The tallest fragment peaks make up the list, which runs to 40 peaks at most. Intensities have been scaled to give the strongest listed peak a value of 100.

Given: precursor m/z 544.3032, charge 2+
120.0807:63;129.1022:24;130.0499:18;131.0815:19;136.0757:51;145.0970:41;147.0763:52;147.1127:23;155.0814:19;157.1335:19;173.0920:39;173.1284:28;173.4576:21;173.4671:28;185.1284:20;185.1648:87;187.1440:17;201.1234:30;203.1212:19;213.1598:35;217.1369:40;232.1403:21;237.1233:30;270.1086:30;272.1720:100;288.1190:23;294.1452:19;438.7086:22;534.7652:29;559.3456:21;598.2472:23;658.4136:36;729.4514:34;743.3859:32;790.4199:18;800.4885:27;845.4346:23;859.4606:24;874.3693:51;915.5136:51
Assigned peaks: 147.1127 -> y(1) +K, 559.3456 -> y(5), 658.4136 -> y(6) +V, 729.4514 -> y(7) +A, 800.4885 -> y(8) +A, 915.5136 -> y(9) +D, 173.0920 -> b(2) +AT, 288.1190 -> b(3) +D, 129.1022 -> y(1)-H2O, 155.0814 -> b(2)-H2O, 270.1086 -> b(3)-H2O, 145.0970 -> a(2)
Top hit: ATDAAVEAIVK (0.99)
Modified residues: none; Mass error: -0.2 ppm; Cleavages seen: 6 of 10; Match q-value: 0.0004; Residues whose order the peaks leave open: A1-T2, E7-V10

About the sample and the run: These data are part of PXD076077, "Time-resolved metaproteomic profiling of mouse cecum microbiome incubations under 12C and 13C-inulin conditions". The peptides result from digestion with trypsin. Acquisition details: instrument Orbitrap Fusion, fragmentation HCD.